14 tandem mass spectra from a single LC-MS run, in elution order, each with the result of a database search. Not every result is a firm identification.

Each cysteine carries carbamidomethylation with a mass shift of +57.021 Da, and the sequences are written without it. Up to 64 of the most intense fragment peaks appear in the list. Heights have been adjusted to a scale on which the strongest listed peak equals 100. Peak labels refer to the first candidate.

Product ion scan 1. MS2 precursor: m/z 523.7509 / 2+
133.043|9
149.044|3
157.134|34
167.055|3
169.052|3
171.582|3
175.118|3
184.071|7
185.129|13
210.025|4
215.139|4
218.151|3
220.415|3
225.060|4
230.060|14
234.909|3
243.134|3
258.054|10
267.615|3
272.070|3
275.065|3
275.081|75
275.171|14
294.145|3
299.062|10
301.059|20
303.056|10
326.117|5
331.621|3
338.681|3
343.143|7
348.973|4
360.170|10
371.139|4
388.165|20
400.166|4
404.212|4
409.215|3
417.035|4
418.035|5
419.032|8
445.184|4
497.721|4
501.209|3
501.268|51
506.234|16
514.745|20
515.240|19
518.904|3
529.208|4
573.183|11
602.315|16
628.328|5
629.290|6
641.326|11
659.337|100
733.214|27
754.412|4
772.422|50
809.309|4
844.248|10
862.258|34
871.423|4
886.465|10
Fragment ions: {"y(2)": 218.15, "y(3)": 275.17, "y(4)": 404.21, "y(5)": 501.27, "y(6)": 602.32, "y(7)": 659.34, "y(8)": 772.42, "y(9)": 886.47, "b(2)": 275.08, "b(3)": 388.17, "b(4)": 445.18, "y(7)-H2O": 641.33, "y(8)-H2O": 754.41, "b(2)-NH3": 258.05, "b(3)-NH3": 371.14, "b(5)-NH3": 529.21, "a(1)": 133.04, "a(3)": 360.17, "parent-H2O++": 514.75, "parent-NH3++": 515.24}
Likeliest peptide: CNIGTPEGAK
How sure: very high
Competing matches: -
Error: +1.0 ppm; Bond coverage: 8 of 9; From protein: Redox family protein (cbdbA56, A0A916KLA6); Measured neutral mass: 1045.487 Da; Order not shown by the fragments: A9-K10

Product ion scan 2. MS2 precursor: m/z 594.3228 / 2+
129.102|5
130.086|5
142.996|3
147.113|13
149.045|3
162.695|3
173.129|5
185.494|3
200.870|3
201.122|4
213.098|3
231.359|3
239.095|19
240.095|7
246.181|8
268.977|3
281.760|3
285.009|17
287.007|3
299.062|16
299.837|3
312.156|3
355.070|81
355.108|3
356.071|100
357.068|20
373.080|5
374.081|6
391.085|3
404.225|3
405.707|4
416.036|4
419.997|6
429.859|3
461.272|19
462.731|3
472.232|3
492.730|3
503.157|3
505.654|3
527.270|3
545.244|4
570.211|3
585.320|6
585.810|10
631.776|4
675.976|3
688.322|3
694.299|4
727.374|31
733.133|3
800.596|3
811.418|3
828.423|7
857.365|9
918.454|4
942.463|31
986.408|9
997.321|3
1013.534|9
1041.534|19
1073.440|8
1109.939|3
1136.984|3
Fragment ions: {"y(1)": 147.11, "y(2)": 246.18, "y(4)": 461.27, "y(8)": 918.45, "b(6)": 727.37, "b(7)": 828.42, "b(8)": 942.46, "b(9)": 1041.53, "y(1)-H2O": 129.10, "y(1)-NH3": 130.09, "b(7)-H2O++": 405.71, "b(8)-H2O++": 462.73, "a(9)": 1013.53, "parent-H2O++": 585.32, "parent-NH3++": 585.81}
Likeliest peptide: IRENVDTNVK
How sure: very high
Competing matches: -
Error: +0.4 ppm; Bond coverage: 5 of 9; From protein: Conserved domain protein (cbdbA1024, A0A916KMN4); Measured neutral mass: 1186.631 Da; Order not shown by the fragments: I1-R2, E3-D6

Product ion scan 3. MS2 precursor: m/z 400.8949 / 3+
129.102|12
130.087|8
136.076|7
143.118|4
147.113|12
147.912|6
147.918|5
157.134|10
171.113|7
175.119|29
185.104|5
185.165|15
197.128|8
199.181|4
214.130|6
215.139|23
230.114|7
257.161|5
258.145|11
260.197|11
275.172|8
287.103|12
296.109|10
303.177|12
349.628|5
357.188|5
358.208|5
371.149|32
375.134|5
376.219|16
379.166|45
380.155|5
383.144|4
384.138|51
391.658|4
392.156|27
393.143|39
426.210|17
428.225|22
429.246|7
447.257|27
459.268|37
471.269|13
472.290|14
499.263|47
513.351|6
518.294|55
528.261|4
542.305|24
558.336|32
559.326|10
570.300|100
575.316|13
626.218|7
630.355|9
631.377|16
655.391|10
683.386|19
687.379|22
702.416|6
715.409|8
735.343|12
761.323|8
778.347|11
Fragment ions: {"y(1)": 147.11, "y(2)": 275.17, "y(3)": 376.22, "y(4)": 447.26, "y(5)": 518.29, "y(6)": 631.38, "y(7)": 702.42, "b(3)": 357.19, "b(4)": 428.23, "b(5)": 499.26, "b(6)": 570.30, "b(7)": 683.39, "y(1)-H2O": 129.10, "y(1)-NH3": 130.09, "y(2)-H2O": 257.16, "y(2)-NH3": 258.15, "y(3)-H2O": 358.21, "y(4)-H2O": 429.25, "a(5)": 471.27, "a(6)": 542.31, "a(7)": 655.39}
Likeliest peptide: RAEAAALAATQK
How sure: very high
Competing matches: -
Error: +0.5 ppm; Bond coverage: 9 of 11; From protein: Methyl-accepting transducer domain-containing protein (cbdbA727, A0A916NZ72); Measured neutral mass: 1199.663 Da; Order not shown by the fragments: R1-E3

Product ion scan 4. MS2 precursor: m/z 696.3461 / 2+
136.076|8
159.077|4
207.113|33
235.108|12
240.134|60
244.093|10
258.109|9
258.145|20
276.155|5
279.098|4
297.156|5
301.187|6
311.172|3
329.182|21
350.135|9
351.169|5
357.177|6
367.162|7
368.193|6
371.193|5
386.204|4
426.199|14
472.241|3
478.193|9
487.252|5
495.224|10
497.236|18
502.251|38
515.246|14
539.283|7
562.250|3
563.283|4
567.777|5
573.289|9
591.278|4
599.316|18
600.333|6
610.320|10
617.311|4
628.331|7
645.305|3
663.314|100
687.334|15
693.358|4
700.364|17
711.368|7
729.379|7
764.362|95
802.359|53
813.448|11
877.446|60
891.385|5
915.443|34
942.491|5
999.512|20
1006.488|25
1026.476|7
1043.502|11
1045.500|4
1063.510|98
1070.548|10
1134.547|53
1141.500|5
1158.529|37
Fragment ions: {"y(3)": 351.17, "y(5)": 495.22, "y(7)": 663.31, "y(8)": 764.36, "y(9)": 877.45, "y(10)": 1006.49, "y(11)": 1063.51, "y(12)": 1134.55, "y(12)++": 567.78, "y(13)++": 617.31, "b(2)": 159.08, "b(3)": 258.15, "b(4)": 329.18, "b(5)": 386.20, "b(6)": 515.25, "b(7)": 628.33, "b(8)": 729.38, "y(5)-NH3": 478.19, "y(7)-CH4SO": 599.32, "y(7)-H2O": 645.31, "y(8)-CH4SO": 700.36, "y(9)-CH4SO": 813.45, "y(10)-CH4SO": 942.49, "y(11)-CH4SO": 999.51, "y(11)-H2O": 1045.50, "y(12)-CH4SO": 1070.55, "b(3)-H2O": 240.13, "b(4)-H2O": 311.17, "b(5)-H2O": 368.19, "b(6)-H2O": 497.24, "b(7)-H2O": 610.32, "b(8)-H2O": 711.37, "a(4)": 301.19, "a(6)": 487.25, "a(7)": 600.33, "parent-H2O++": 687.33, "internal AGE": 258.11, "internal VAGE": 357.18, "internal AGEI": 371.19}
Likeliest peptide: ASVAGEITPAGSGM(+15.99)K
How sure: very high
Competing matches: -
Error: +1.0 ppm; Bond coverage: 9 of 14; From protein: AIR synthase domain protein (cbdbA1684, A0A916KNP5); Measured neutral mass: 1390.678 Da; Order not shown by the fragments: A1-S2, P9-A10, G11-S12, G13-K15

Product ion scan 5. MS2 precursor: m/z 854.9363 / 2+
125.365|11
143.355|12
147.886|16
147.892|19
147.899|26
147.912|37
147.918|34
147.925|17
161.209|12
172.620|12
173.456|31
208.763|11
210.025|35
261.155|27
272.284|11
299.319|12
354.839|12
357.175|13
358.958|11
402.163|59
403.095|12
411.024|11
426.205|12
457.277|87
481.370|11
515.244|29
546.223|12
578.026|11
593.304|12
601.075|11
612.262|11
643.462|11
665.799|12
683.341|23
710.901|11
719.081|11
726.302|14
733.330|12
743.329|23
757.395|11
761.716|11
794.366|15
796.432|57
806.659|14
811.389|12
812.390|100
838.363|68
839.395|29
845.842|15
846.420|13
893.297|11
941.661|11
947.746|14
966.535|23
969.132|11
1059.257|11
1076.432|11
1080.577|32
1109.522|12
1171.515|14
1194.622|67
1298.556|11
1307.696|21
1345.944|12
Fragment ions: {"y(2)": 261.16, "y(4)": 457.28, "y(7)": 796.43, "y(9)": 966.54, "y(10)": 1080.58, "y(11)": 1194.62, "y(12)": 1307.70, "b(4)": 402.16, "b(5)": 515.24, "b(7)": 743.33, "b(6)-NH3": 612.26, "b(7)-NH3": 726.30, "b(8)-NH3": 839.40, "parent-NH3++": 846.42, "internal NEI": 357.18}
Likeliest peptide: ASNEINNIGPNQPVNK
How sure: low
Competing matches: ASNEINNLGPNQPVNK - low
Leucine and isoleucine cannot be told apart here.
Measured neutral mass: 1707.858 Da

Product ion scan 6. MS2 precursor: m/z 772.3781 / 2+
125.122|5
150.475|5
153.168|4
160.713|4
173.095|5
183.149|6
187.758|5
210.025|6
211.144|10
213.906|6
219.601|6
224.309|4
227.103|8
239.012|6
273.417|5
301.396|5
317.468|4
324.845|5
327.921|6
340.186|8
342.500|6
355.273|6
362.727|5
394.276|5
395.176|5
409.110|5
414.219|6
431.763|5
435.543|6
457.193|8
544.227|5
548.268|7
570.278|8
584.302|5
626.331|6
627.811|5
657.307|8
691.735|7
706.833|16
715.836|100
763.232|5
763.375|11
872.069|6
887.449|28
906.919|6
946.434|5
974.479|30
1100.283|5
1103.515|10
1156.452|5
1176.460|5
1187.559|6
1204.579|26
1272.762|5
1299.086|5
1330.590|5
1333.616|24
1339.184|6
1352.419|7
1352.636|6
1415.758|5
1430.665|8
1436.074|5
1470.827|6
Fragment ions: {"y(5)": 548.27, "y(8)": 887.45, "y(9)": 974.48, "y(10)": 1103.52, "y(11)": 1204.58, "y(12)": 1333.62, "y(13)": 1430.67, "y(13)++": 715.84, "b(2)": 211.14, "b(3)": 340.19, "b(5)": 570.28, "b(6)": 657.31, "y(13)-H2O++": 706.83, "a(2)": 183.15, "parent-H2O++": 763.38, "internal PE": 227.10, "internal PETE": 457.19, "internal PETES": 544.23}
Likeliest peptide: IPETESPELGNTEK
How sure: very high
Competing matches: -
Error: +0.2 ppm; Bond coverage: 7 of 13; From protein: Carbon monoxide dehydrogenase/acetyl-CoA synthase small subunit (acsD, A0A916KM58); Measured neutral mass: 1542.742 Da; Order not shown by the fragments: P7-L9, G10-K14

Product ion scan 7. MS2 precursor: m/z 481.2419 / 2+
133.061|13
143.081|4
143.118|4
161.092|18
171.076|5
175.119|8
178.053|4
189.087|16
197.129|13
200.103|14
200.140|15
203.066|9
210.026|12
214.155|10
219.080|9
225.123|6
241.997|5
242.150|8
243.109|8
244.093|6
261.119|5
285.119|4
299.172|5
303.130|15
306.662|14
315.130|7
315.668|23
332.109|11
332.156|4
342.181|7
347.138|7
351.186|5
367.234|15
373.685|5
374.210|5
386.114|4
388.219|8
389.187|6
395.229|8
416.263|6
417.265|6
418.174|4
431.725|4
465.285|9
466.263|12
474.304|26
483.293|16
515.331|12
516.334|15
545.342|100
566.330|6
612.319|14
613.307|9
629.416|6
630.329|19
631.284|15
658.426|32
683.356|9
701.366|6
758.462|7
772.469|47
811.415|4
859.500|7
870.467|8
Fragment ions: {"y(2)": 133.06, "y(3)": 261.12, "y(4)": 332.16, "b(2)": 242.15, "b(3)": 299.17, "b(5)": 483.29, "b(6)": 630.33, "b(7)": 701.37, "y(3)-H2O": 243.11, "y(3)-NH3": 244.09, "y(4)-NH3": 315.13, "b(2)-NH3": 225.12, "b(4)-NH3": 395.23, "b(5)-H2O": 465.29, "b(5)-NH3": 466.26, "b(6)-CH4SO": 566.33, "b(6)-H2O": 612.32, "b(6)-NH3": 613.31, "b(7)-H2O": 683.36, "b(8)-H2O": 811.42, "a(2)": 214.16, "internal M(+15.99)AQ": 347.14, "internal GIAM(+15.99)": 389.19, "internal AM(+15.99)AQ": 418.17}
Likeliest peptide: QLGIAM(+15.99)AQGG
How sure: very high
Competing matches: -
Error: -0.6 ppm; Bond coverage: 6 of 9; From protein: Flavodoxin (cbdbA1610, A0A916KNH8); Measured neutral mass: 960.469 Da; Order not shown by the fragments: Q1-L2, I4-A5
Further peaks fit a co-eluting peptide: TSNIASIVR [z=2] - y(1) 175.12, b(2) 189.09, b(3) 303.13, y(4) 474.30, y(5) 545.34, y(6) 658.43, y(7) 772.47, y(8) 859.50

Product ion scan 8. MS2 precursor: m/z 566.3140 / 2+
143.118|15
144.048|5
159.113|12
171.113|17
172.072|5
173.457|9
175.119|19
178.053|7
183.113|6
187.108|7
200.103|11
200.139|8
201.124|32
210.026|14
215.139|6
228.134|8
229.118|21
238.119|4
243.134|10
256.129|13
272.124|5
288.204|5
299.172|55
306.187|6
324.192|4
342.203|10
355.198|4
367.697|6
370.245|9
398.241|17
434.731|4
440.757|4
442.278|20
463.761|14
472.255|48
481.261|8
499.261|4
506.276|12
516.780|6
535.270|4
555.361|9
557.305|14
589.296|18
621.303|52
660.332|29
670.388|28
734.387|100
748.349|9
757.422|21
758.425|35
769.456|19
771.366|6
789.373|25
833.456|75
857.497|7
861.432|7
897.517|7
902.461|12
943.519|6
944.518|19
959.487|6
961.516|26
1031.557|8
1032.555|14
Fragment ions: {"y(1)": 175.12, "y(2)": 288.20, "y(4)": 506.28, "y(5)": 621.30, "y(6)": 734.39, "y(6)++": 367.70, "y(7)": 833.46, "y(8)": 961.52, "y(8)++": 481.26, "y(9)": 1032.56, "y(9)++": 516.78, "b(2)": 171.11, "b(3)": 299.17, "b(4)": 398.24, "y(4)-CH4SO": 442.28, "y(6)-CH4SO": 670.39, "y(7)-CH4SO": 769.46, "y(8)-CH4SO": 897.52, "y(8)-H2O++": 472.26, "a(2)": 143.12, "a(4)": 370.25, "parent-H2O++": 557.31, "internal AQ": 200.10, "internal QV-CO": 200.14, "internal ID-CO": 201.12, "internal QV": 228.13, "internal ID": 229.12}
Likeliest peptide: VAQVIDM(+15.99)AIR
How sure: very high
Competing matches: -
Error: +1.5 ppm; Bond coverage: 8 of 9; From protein: Acyl CoA biotin-dependant carboxyltransferase (cbdbA404, A0A916KLX7); Measured neutral mass: 1130.613 Da; Order not shown by the fragments: M7-A8

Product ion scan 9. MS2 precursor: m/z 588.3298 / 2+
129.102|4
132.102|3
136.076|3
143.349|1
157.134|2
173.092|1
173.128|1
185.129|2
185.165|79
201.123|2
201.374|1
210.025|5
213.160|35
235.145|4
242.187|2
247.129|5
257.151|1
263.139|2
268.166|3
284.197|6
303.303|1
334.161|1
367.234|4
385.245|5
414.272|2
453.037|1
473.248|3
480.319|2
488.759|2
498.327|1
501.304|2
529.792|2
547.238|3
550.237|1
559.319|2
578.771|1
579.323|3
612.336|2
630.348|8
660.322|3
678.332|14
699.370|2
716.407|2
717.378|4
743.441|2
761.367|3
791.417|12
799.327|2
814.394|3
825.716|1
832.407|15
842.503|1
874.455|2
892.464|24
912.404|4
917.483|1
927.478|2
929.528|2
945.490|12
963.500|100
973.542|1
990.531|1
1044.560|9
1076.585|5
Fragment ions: {"y(1)": 132.10, "y(2)": 247.13, "y(3)": 334.16, "y(5)": 550.24, "y(6)": 678.33, "y(7)": 791.42, "y(8)": 892.46, "y(9)": 963.50, "y(10)": 1076.59, "b(2)": 213.16, "b(3)": 284.20, "b(4)": 385.25, "b(5)": 498.33, "b(8)": 842.50, "b(9)": 929.53, "b(10)": 1044.56, "y(6)-H2O": 660.32, "y(8)-H2O": 874.46, "y(9)-H2O": 945.49, "y(9)-H2O++": 473.25, "y(10)-H2O++": 529.79, "b(4)-H2O": 367.23, "b(5)-H2O": 480.32, "a(2)": 185.17, "parent-H2O++": 579.32, "internal IA-CO": 157.13, "internal AT": 173.09, "internal IA": 185.13, "internal IK": 242.19, "internal ATIK": 414.27}
Likeliest peptide: VIATIKSESDL
How sure: very high
Competing matches: -
Error: +0.4 ppm; Bond coverage: 9 of 10; From protein: Proline--tRNA ligase (proS, Q3ZZD0); Measured neutral mass: 1174.645 Da; Order not shown by the fragments: S7-E8

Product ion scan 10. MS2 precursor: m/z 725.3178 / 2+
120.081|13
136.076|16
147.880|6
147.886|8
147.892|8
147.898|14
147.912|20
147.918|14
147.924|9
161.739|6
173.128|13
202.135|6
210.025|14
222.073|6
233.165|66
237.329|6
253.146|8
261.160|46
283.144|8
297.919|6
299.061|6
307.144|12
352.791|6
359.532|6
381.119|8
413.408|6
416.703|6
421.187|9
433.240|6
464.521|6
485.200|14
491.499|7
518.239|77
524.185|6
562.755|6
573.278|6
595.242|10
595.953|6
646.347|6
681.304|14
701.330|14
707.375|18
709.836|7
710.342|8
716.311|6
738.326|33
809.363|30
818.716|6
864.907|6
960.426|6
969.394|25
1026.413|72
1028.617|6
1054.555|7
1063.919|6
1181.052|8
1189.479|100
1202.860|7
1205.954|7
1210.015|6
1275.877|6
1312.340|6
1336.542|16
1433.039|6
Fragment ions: {"y(2)": 307.14, "y(3)": 421.19, "y(4)": 518.24, "y(5)": 681.30, "y(6)": 738.33, "y(7)": 809.36, "y(8)": 969.39, "y(8)++": 485.20, "y(9)": 1026.41, "y(10)": 1189.48, "y(10)++": 595.24, "y(11)": 1336.54, "b(2)": 261.16, "a(2)": 233.17, "parent-H2O++": 716.31, "immonium F": 120.08, "immonium Y": 136.08}
Likeliest peptide: IFYGCAGYPNCK
How sure: very high
Competing matches: -
Error: -0.4 ppm; Bond coverage: 10 of 11; From protein: DNA topoisomerase 1 (topA, A0A916KM91); Measured neutral mass: 1448.621 Da; Order not shown by the fragments: C11-K12

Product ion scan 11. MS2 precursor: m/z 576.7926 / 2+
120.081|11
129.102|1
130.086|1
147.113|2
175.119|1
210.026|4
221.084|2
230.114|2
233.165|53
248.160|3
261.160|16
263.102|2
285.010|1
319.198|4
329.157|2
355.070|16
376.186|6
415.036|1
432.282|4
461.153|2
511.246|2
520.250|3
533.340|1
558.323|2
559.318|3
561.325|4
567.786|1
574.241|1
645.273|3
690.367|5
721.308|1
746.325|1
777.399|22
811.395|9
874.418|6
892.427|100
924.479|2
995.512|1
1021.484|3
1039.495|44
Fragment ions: {"y(1)": 147.11, "y(2)": 248.16, "y(3)": 319.20, "y(4)": 432.28, "y(5)": 561.33, "y(6)": 690.37, "y(7)": 777.40, "y(8)": 892.43, "y(9)": 1039.50, "y(9)++": 520.25, "b(2)": 261.16, "b(3)": 376.19, "b(6)": 721.31, "y(1)-H2O": 129.10, "y(1)-NH3": 130.09, "y(8)-H2O": 874.42, "y(9)-H2O": 1021.48, "y(9)-H2O++": 511.25, "a(2)": 233.17, "parent-H2O++": 567.79, "internal FD": 263.10, "internal DSEE": 461.15, "immonium F": 120.08}
Likeliest peptide: IFDSEELATK
How sure: very high
Competing matches: -
Error: -0.3 ppm; Bond coverage: 9 of 9; From protein: Dihydroxy-acid dehydratase (ilvD, Q3ZXH9); Measured neutral mass: 1151.571 Da; Order not shown by the fragments: none

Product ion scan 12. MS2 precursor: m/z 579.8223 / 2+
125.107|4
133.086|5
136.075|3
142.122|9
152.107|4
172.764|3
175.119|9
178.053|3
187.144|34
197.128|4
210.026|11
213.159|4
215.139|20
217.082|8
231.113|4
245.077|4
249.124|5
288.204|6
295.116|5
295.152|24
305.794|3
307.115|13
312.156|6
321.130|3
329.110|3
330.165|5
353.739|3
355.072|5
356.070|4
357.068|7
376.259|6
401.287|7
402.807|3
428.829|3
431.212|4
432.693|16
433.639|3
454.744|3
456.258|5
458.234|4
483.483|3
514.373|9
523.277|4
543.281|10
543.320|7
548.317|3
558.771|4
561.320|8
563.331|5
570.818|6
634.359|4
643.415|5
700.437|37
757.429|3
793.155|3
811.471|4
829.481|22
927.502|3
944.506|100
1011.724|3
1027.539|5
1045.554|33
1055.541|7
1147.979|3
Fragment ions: {"y(1)": 175.12, "y(2)": 288.20, "y(3)": 401.29, "y(4)": 514.37, "y(5)": 643.42, "y(6)": 700.44, "y(7)": 829.48, "y(8)": 944.51, "y(9)": 1045.55, "y(9)++": 523.28, "b(2)": 215.14, "b(3)": 330.17, "y(7)-H2O": 811.47, "y(9)-H2O": 1027.54, "b(2)-H2O": 197.13, "b(3)-H2O": 312.16, "a(2)": 187.14, "parent-H2O++": 570.82, "internal TD": 217.08, "internal DE": 245.08}
Likeliest peptide: LTDEGELLIR
How sure: very high
Competing matches: -
Error: +0.7 ppm; Bond coverage: 9 of 9; From protein: Acyl-CoA synthetase (cbdbA901, A0A916NV13); Measured neutral mass: 1157.630 Da; Order not shown by the fragments: none

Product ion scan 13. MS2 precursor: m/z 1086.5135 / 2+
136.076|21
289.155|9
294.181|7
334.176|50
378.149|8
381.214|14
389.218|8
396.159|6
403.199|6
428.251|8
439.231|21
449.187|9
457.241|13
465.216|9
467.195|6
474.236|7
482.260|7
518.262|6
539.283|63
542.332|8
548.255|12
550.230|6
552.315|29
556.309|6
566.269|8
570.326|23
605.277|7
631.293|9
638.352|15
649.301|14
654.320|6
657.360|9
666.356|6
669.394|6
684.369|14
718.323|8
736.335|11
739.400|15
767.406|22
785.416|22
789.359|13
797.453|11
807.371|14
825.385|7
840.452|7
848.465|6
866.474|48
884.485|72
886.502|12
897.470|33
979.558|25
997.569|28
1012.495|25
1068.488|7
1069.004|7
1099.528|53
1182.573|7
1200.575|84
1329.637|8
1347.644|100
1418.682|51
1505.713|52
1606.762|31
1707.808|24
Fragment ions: {"y(2)": 294.18, "y(3)": 381.21, "y(4)": 482.26, "y(5)": 539.28, "y(6)": 638.35, "y(7)": 739.40, "y(8)": 840.45, "y(9)": 897.47, "y(10)": 1012.50, "y(11)": 1099.53, "y(12)": 1200.58, "y(13)": 1347.64, "y(14)": 1418.68, "y(15)": 1505.71, "y(16)": 1606.76, "y(17)": 1707.81, "b(3)": 334.18, "b(4)": 465.22, "b(5)": 566.27, "b(8)": 825.39, "y(12)-H2O": 1182.57, "y(13)-H2O": 1329.64, "b(5)-H2O": 548.26, "b(6)-H2O": 649.30, "b(7)-H2O": 736.34, "b(8)-H2O": 807.37, "internal YMT-H2O": 378.15, "internal YMT": 396.16, "internal AYMT": 467.20, "immonium Y": 136.08}
Likeliest peptide: VAYMTTSAFTSDGTTVGTSFK
How sure: very high
Competing matches: -
Error: +1.5 ppm; Bond coverage: 17 of 20; From protein: Conserved domain protein (cbdbA1368, A0A916NZY3); Measured neutral mass: 2171.012 Da; Order not shown by the fragments: V1-Y3, F20-K21

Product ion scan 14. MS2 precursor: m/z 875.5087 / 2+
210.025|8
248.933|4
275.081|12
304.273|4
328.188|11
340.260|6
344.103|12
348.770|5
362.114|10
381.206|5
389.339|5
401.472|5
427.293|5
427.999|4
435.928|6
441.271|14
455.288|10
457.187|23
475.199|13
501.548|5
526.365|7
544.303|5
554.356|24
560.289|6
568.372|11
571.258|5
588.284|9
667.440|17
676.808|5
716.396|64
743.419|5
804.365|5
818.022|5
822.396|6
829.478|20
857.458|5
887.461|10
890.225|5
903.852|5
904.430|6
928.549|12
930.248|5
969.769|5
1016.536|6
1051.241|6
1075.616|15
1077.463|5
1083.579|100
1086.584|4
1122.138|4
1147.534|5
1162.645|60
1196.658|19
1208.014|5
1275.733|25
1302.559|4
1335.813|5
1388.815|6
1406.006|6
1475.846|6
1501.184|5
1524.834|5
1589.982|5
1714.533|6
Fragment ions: {"y(7)": 716.40, "y(10)": 887.46, "y(12)": 1083.58, "y(13)": 1196.66, "b(3)": 328.19, "b(4)": 441.27, "b(5)": 554.36, "b(6)": 667.44, "a(5)": 526.37, "internal ILL": 340.26, "internal DILL": 455.29}
Likeliest peptide: VDILLLPVGGGNTISPGK
How sure: high
Competing matches: -
Error: -0.5 ppm; Bond coverage: 6 of 17; From protein: Lactamase (cbdbA1363, A0A916KNM1); Measured neutral mass: 1749.003 Da; Order not shown by the fragments: V1-I3, P7-V8, N12-K18
Further peaks fit a co-eluting peptide: CNSLISFVIPQSGISK [z=2] - b(2) 275.08, b(3) 362.11, b(4) 475.20, b(5) 588.28, y(8) 829.48, y(9) 928.55, y(10) 1075.62, y(11) 1162.65, y(12) 1275.73, y(13) 1388.82, y(14) 1475.85

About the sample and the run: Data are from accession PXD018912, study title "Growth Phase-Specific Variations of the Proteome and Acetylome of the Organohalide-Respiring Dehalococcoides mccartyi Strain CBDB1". This sample is of Dehalococcoides mccartyi CBDB1 origin. Urea lysis with freeze/thaw and sonication, DTT/IAA, trypsin digestion, C18 desalting; acetyl-lysine peptides enriched with PTMScan antibody beads; nanoLC C18 100 min gradient, Orbitrap Fusion or Q Exactive HF, HCD data-dependent acquisition. Sample details: strain: CBDB1; material: cells; medium: carbonate-buffered synthetic medium with acetate, hydrogen and 1,2,3-trichlorobenzene. enzyme=trypsin.